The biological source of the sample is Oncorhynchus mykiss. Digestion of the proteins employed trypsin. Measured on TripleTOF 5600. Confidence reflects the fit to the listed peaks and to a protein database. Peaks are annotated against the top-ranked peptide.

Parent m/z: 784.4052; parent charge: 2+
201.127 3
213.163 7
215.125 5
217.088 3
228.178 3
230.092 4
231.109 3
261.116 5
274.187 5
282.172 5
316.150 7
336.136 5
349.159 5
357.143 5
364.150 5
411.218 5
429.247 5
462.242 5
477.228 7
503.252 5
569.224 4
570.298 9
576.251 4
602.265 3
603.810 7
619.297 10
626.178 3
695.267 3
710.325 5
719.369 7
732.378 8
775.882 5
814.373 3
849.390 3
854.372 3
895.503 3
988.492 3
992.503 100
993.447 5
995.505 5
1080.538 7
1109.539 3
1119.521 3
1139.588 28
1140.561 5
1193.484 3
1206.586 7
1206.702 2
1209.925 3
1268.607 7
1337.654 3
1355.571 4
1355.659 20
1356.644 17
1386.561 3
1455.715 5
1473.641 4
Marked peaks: b2 (213.163) | y2 (274.187) | int VSE (316.150) | int SEF (364.150) | b4-H2O (411.218) | int PYIE (503.252) | y9 2+ (570.298) | y5 (619.297) | y6 (732.378) | p-NH3 2+ (775.882) | y8 (992.503) | y9 (1139.588) | y10 (1268.607) | y11-H2O (1337.654) | y11 (1355.659)
Best match: LVSEFPYIESEVR
Estimated probability: 0.99
Next best: none in contention
Mods: none
Monoisotopic mass: 1566.7930 Da
Precursor error: +1.8 ppm
Backbone bonds with an ion: 7 of 12
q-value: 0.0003